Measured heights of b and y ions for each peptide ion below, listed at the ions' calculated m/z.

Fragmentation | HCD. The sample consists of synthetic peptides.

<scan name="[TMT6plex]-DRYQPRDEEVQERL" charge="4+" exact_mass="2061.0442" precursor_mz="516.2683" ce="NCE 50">
<peaks>
<peak mz="132.102" intensity="171" ion="y1"/>
<peak mz="251.153" intensity="856" ion="b2++"/>
<peak mz="288.203" intensity="571" ion="y2"/>
<peak mz="332.684" intensity="228" ion="b3++"/>
<peak mz="345.197" intensity="785" ion="b1"/>
<peak mz="349.196" intensity="243" ion="b6+++"/>
<peak mz="387.211" intensity="71" ion="y6++"/>
<peak mz="387.539" intensity="999" ion="b7+++"/>
<peak mz="396.714" intensity="899" ion="b4++"/>
<peak mz="417.246" intensity="342" ion="y3"/>
<peak mz="430.553" intensity="514" ion="b8+++"/>
<peak mz="445.240" intensity="185" ion="b5++"/>
<peak mz="473.567" intensity="599" ion="b9+++"/>
<peak mz="501.298" intensity="171" ion="b2"/>
<peak mz="506.590" intensity="86" ion="b10+++"/>
<peak mz="509.246" intensity="14" ion="y8++"/>
<peak mz="523.291" intensity="100" ion="b6++"/>
<peak mz="545.304" intensity="528" ion="y4"/>
<peak mz="549.276" intensity="71" ion="b11+++"/>
<peak mz="573.292" intensity="243" ion="y13+++"/>
<peak mz="580.804" intensity="143" ion="b7++"/>
<peak mz="587.297" intensity="43" ion="y9++"/>
<peak mz="592.290" intensity="57" ion="b12+++"/>
<peak mz="635.823" intensity="57" ion="y10++"/>
<peak mz="644.373" intensity="185" ion="y5"/>
<peak mz="645.325" intensity="57" ion="b8++"/>
<peak mz="664.362" intensity="157" ion="b3"/>
<peak mz="709.847" intensity="200" ion="b9++"/>
<peak mz="759.381" intensity="57" ion="b10++"/>
<peak mz="773.415" intensity="71" ion="y6"/>
<peak mz="781.384" intensity="14" ion="y12++"/>
<peak mz="792.420" intensity="57" ion="b4"/>
<peak mz="889.473" intensity="29" ion="b5"/>
<peak mz="902.458" intensity="43" ion="y7"/>
<peak mz="1017.485" intensity="43" ion="y8"/>
</peaks>
</scan>

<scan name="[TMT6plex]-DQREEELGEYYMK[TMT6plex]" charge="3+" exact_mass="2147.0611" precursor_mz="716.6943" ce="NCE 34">
<peaks>
<peak mz="315.182" intensity="50" ion="b3++"/>
<peak mz="345.197" intensity="759" ion="b1"/>
<peak mz="376.276" intensity="619" ion="y1"/>
<peak mz="379.703" intensity="60" ion="b4++"/>
<peak mz="444.225" intensity="290" ion="b5++"/>
<peak mz="507.316" intensity="749" ion="y2"/>
<peak mz="508.746" intensity="440" ion="b6++"/>
<peak mz="565.288" intensity="200" ion="b7++"/>
<peak mz="593.799" intensity="270" ion="b8++"/>
<peak mz="658.320" intensity="999" ion="b9++"/>
<peak mz="670.380" intensity="679" ion="y3"/>
<peak mz="739.852" intensity="579" ion="b10++"/>
<peak mz="821.383" intensity="280" ion="b11++"/>
<peak mz="833.443" intensity="460" ion="y4"/>
<peak mz="886.904" intensity="130" ion="b12++"/>
<peak mz="887.442" intensity="120" ion="b5"/>
<peak mz="902.443" intensity="669" ion="y12++"/>
<peak mz="962.485" intensity="50" ion="y5"/>
<peak mz="1016.485" intensity="50" ion="b6"/>
<peak mz="1019.507" intensity="290" ion="y6"/>
<peak mz="1132.591" intensity="140" ion="y7"/>
<peak mz="1261.634" intensity="40" ion="y8"/>
<peak mz="1315.633" intensity="130" ion="b9"/>
</peaks>
</scan>

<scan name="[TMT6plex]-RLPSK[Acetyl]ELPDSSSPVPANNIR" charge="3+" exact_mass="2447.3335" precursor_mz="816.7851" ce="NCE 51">
<peaks>
<peak mz="175.119" intensity="929" ion="y1"/>
<peak mz="193.639" intensity="160" ion="b1++"/>
<peak mz="250.181" intensity="30" ion="b2++"/>
<peak mz="288.203" intensity="260" ion="y2"/>
<peak mz="298.708" intensity="50" ion="b3++"/>
<peak mz="342.224" intensity="160" ion="b4++"/>
<peak mz="386.271" intensity="999" ion="b1"/>
<peak mz="402.246" intensity="140" ion="y3"/>
<peak mz="427.276" intensity="420" ion="b5++"/>
<peak mz="491.798" intensity="819" ion="b6++"/>
<peak mz="499.355" intensity="180" ion="b2"/>
<peak mz="516.289" intensity="160" ion="y4"/>
<peak mz="548.340" intensity="160" ion="b7++"/>
<peak mz="587.326" intensity="270" ion="y5"/>
<peak mz="596.408" intensity="30" ion="b3"/>
<peak mz="654.380" intensity="140" ion="b9++"/>
<peak mz="683.440" intensity="659" ion="b4"/>
<peak mz="684.379" intensity="729" ion="y6"/>
<peak mz="783.447" intensity="70" ion="y7"/>
<peak mz="853.546" intensity="140" ion="b5"/>
<peak mz="880.500" intensity="280" ion="y8"/>
<peak mz="967.532" intensity="70" ion="y9"/>
<peak mz="982.588" intensity="380" ion="b6"/>
<peak mz="1054.564" intensity="50" ion="y10"/>
<peak mz="1095.672" intensity="40" ion="b7"/>
<peak mz="1141.596" intensity="80" ion="y11"/>
<peak mz="1256.623" intensity="20" ion="y12"/>
<peak mz="1307.752" intensity="40" ion="b9"/>
</peaks>
</scan>

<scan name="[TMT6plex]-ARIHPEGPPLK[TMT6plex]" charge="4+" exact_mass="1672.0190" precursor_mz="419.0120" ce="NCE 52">
<peaks>
<peak mz="229.158" intensity="400" ion="b2++"/>
<peak mz="236.489" intensity="20" ion="b4+++"/>
<peak mz="285.700" intensity="60" ion="b3++"/>
<peak mz="293.710" intensity="10" ion="y3++"/>
<peak mz="301.207" intensity="120" ion="b1"/>
<peak mz="354.229" intensity="699" ion="b4++"/>
<peak mz="376.276" intensity="999" ion="y1"/>
<peak mz="402.756" intensity="220" ion="b5++"/>
<peak mz="457.308" intensity="200" ion="b2"/>
<peak mz="467.277" intensity="470" ion="b6++"/>
<peak mz="489.360" intensity="310" ion="y2"/>
<peak mz="495.788" intensity="200" ion="b7++"/>
<peak mz="570.393" intensity="130" ion="b3"/>
<peak mz="586.413" intensity="160" ion="y3"/>
<peak mz="707.451" intensity="170" ion="b4"/>
</peaks>
</scan>

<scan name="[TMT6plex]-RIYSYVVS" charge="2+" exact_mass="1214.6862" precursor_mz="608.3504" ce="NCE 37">
<peaks>
<peak mz="106.050" intensity="50" ion="y1"/>
<peak mz="205.118" intensity="170" ion="y2"/>
<peak mz="375.229" intensity="390" ion="b4++"/>
<peak mz="386.271" intensity="100" ion="b1"/>
<peak mz="456.761" intensity="949" ion="b5++"/>
<peak mz="499.355" intensity="20" ion="b2"/>
<peak mz="506.295" intensity="689" ion="b6++"/>
<peak mz="555.829" intensity="120" ion="b7++"/>
<peak mz="662.419" intensity="30" ion="b3"/>
<peak mz="749.451" intensity="290" ion="b4"/>
<peak mz="912.514" intensity="999" ion="b5"/>
<peak mz="1011.582" intensity="390" ion="b6"/>
</peaks>
</scan>

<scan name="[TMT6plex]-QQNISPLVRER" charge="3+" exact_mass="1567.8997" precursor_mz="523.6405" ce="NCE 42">
<peaks>
<peak mz="175.119" intensity="410" ion="y1"/>
<peak mz="280.169" intensity="50" ion="y4++"/>
<peak mz="304.162" intensity="100" ion="y2"/>
<peak mz="358.229" intensity="420" ion="b1"/>
<peak mz="385.238" intensity="230" ion="y6++"/>
<peak mz="428.754" intensity="110" ion="y7++"/>
<peak mz="460.263" intensity="30" ion="y3"/>
<peak mz="485.296" intensity="60" ion="y8++"/>
<peak mz="486.287" intensity="619" ion="b2"/>
<peak mz="542.317" intensity="190" ion="y9++"/>
<peak mz="559.331" intensity="40" ion="y4"/>
<peak mz="600.330" intensity="999" ion="b3"/>
<peak mz="606.346" intensity="90" ion="y10++"/>
<peak mz="633.380" intensity="50" ion="b9++"/>
<peak mz="672.415" intensity="30" ion="y5"/>
<peak mz="713.414" intensity="110" ion="b4"/>
<peak mz="769.468" intensity="180" ion="y6"/>
<peak mz="800.446" intensity="100" ion="b5"/>
<peak mz="856.500" intensity="110" ion="y7"/>
<peak mz="969.584" intensity="20" ion="y8"/>
<peak mz="1083.627" intensity="30" ion="y9"/>
</peaks>
</scan>

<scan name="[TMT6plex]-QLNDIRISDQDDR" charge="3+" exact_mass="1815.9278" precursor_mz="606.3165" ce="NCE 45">
<peaks>
<peak mz="175.119" intensity="999" ion="y1"/>
<peak mz="290.146" intensity="999" ion="y2"/>
<peak mz="358.229" intensity="440" ion="b1"/>
<peak mz="405.173" intensity="30" ion="y3"/>
<peak mz="471.313" intensity="160" ion="b2"/>
<peak mz="485.288" intensity="40" ion="b6++"/>
<peak mz="533.231" intensity="230" ion="y4"/>
<peak mz="559.283" intensity="110" ion="y9++"/>
<peak mz="585.346" intensity="390" ion="b8++"/>
<peak mz="642.859" intensity="60" ion="b9++"/>
<peak mz="648.258" intensity="60" ion="y5"/>
<peak mz="700.383" intensity="599" ion="b4"/>
<peak mz="735.290" intensity="160" ion="y6"/>
<peak mz="813.467" intensity="50" ion="b5"/>
<peak mz="848.374" intensity="150" ion="y7"/>
</peaks>
</scan>

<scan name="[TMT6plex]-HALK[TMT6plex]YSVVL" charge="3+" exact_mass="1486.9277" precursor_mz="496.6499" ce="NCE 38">
<peaks>
<peak mz="132.102" intensity="110" ion="y1"/>
<peak mz="184.118" intensity="30" ion="b1++"/>
<peak mz="219.637" intensity="50" ion="b2++"/>
<peak mz="231.170" intensity="130" ion="y2"/>
<peak mz="276.179" intensity="70" ion="b3++"/>
<peak mz="367.229" intensity="190" ion="b1"/>
<peak mz="438.266" intensity="230" ion="b2"/>
<peak mz="454.808" intensity="490" ion="b4++"/>
<peak mz="536.339" intensity="270" ion="b5++"/>
<peak mz="551.350" intensity="30" ion="b3"/>
<peak mz="579.855" intensity="999" ion="b6++"/>
<peak mz="629.390" intensity="360" ion="b7++"/>
<peak mz="678.924" intensity="40" ion="b8++"/>
</peaks>
</scan>

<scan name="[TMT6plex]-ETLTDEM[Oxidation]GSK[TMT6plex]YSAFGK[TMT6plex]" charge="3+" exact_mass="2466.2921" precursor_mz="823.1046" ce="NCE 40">
<peaks>
<peak mz="359.213" intensity="789" ion="b1"/>
<peak mz="376.276" intensity="400" ion="y1"/>
<peak mz="433.297" intensity="539" ion="y2"/>
<peak mz="460.260" intensity="669" ion="b2"/>
<peak mz="573.345" intensity="400" ion="b3"/>
<peak mz="580.366" intensity="470" ion="y3"/>
<peak mz="629.882" intensity="190" ion="y7++"/>
<peak mz="651.403" intensity="370" ion="y4"/>
<peak mz="673.398" intensity="90" ion="y8++"/>
<peak mz="674.392" intensity="240" ion="b4"/>
<peak mz="701.908" intensity="220" ion="y9++"/>
<peak mz="738.435" intensity="599" ion="y5"/>
<peak mz="789.419" intensity="999" ion="b5"/>
<peak mz="901.498" intensity="350" ion="y6"/>
<peak mz="918.462" intensity="310" ion="b6"/>
<peak mz="1402.809" intensity="30" ion="y9"/>
</peaks>
</scan>

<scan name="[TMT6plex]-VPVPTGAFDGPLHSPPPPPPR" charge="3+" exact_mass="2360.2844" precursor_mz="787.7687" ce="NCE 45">
<peaks>
<peak mz="175.119" intensity="250" ion="y1"/>
<peak mz="233.642" intensity="50" ion="y4++"/>
<peak mz="272.172" intensity="100" ion="y2"/>
<peak mz="282.169" intensity="90" ion="y5++"/>
<peak mz="329.239" intensity="999" ion="b1"/>
<peak mz="330.695" intensity="70" ion="y6++"/>
<peak mz="369.224" intensity="240" ion="y3"/>
<peak mz="426.291" intensity="210" ion="b2"/>
<peak mz="466.277" intensity="529" ion="y4"/>
<peak mz="525.360" intensity="829" ion="b3"/>
<peak mz="563.330" intensity="679" ion="y5"/>
<peak mz="660.383" intensity="509" ion="y6"/>
<peak mz="723.460" intensity="60" ion="b5"/>
<peak mz="757.436" intensity="629" ion="y7"/>
<peak mz="780.482" intensity="130" ion="b6"/>
<peak mz="844.468" intensity="300" ion="y8"/>
<peak mz="851.519" intensity="150" ion="b7"/>
<peak mz="981.526" intensity="80" ion="y9"/>
<peak mz="998.587" intensity="20" ion="b8"/>
<peak mz="1094.611" intensity="30" ion="y10"/>
<peak mz="1113.614" intensity="80" ion="b9"/>
<peak mz="1170.636" intensity="110" ion="b10"/>
<peak mz="1191.663" intensity="30" ion="y11"/>
<peak mz="1248.685" intensity="70" ion="y12"/>
<peak mz="1380.772" intensity="10" ion="b12"/>
</peaks>
</scan>

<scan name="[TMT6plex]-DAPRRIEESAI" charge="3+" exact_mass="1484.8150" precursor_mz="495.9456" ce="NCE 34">
<peaks>
<peak mz="132.102" intensity="490" ion="y1"/>
<peak mz="203.139" intensity="140" ion="y2"/>
<peak mz="335.198" intensity="30" ion="b4++"/>
<peak mz="345.197" intensity="999" ion="b1"/>
<peak mz="413.248" intensity="100" ion="b5++"/>
<peak mz="416.234" intensity="70" ion="b2"/>
<peak mz="469.790" intensity="20" ion="b6++"/>
<peak mz="534.312" intensity="230" ion="b7++"/>
<peak mz="535.801" intensity="20" ion="y9++"/>
<peak mz="571.320" intensity="839" ion="y10++"/>
<peak mz="598.833" intensity="60" ion="b8++"/>
<peak mz="642.349" intensity="130" ion="b9++"/>
<peak mz="677.867" intensity="100" ion="b10++"/>
<peak mz="817.441" intensity="20" ion="y7"/>
</peaks>
</scan>

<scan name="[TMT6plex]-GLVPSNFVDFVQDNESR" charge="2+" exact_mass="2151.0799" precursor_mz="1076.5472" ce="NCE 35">
<peaks>
<peak mz="175.119" intensity="70" ion="y1"/>
<peak mz="262.151" intensity="160" ion="y2"/>
<peak mz="287.192" intensity="240" ion="b1"/>
<peak mz="391.194" intensity="10" ion="y3"/>
<peak mz="400.276" intensity="999" ion="b2"/>
<peak mz="499.344" intensity="989" ion="b3"/>
<peak mz="505.237" intensity="480" ion="y4"/>
<peak mz="620.263" intensity="60" ion="y5"/>
<peak mz="683.429" intensity="30" ion="b5"/>
<peak mz="748.322" intensity="50" ion="y6"/>
<peak mz="797.472" intensity="90" ion="b6"/>
<peak mz="827.379" intensity="20" ion="y14++"/>
<peak mz="847.390" intensity="50" ion="y7"/>
<peak mz="944.540" intensity="90" ion="b7"/>
<peak mz="994.459" intensity="529" ion="y8"/>
<peak mz="1043.609" intensity="50" ion="b8"/>
<peak mz="1109.486" intensity="110" ion="y9"/>
<peak mz="1158.636" intensity="200" ion="b9"/>
<peak mz="1208.554" intensity="80" ion="y10"/>
<peak mz="1305.704" intensity="60" ion="b10"/>
<peak mz="1355.623" intensity="70" ion="y11"/>
<peak mz="1404.772" intensity="50" ion="b11"/>
<peak mz="1469.666" intensity="40" ion="y12"/>
<peak mz="1532.831" intensity="10" ion="b12"/>
<peak mz="1556.698" intensity="70" ion="y13"/>
<peak mz="1647.858" intensity="50" ion="b13"/>
<peak mz="1653.750" intensity="889" ion="y14"/>
<peak mz="1752.819" intensity="90" ion="y15"/>
<peak mz="1865.903" intensity="20" ion="y16"/>
<peak mz="1890.943" intensity="10" ion="b15"/>
<peak mz="1977.976" intensity="30" ion="b16"/>
</peaks>
</scan>

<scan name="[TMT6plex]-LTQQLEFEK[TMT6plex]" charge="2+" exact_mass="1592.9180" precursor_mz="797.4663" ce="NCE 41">
<peaks>
<peak mz="343.254" intensity="999" ion="b1"/>
<peak mz="376.276" intensity="789" ion="y1"/>
<peak mz="444.302" intensity="589" ion="b2"/>
<peak mz="505.318" intensity="320" ion="y2"/>
<peak mz="572.361" intensity="609" ion="b3"/>
<peak mz="652.387" intensity="480" ion="y3"/>
<peak mz="700.419" intensity="809" ion="b4"/>
<peak mz="781.429" intensity="270" ion="y4"/>
<peak mz="813.503" intensity="280" ion="b5"/>
<peak mz="894.513" intensity="200" ion="y5"/>
<peak mz="942.546" intensity="310" ion="b6"/>
<peak mz="1022.572" intensity="70" ion="y6"/>
<peak mz="1089.614" intensity="50" ion="b7"/>
<peak mz="1150.631" intensity="30" ion="y7"/>
<peak mz="1218.657" intensity="40" ion="b8"/>
<peak mz="1251.678" intensity="70" ion="y8"/>
</peaks>
</scan>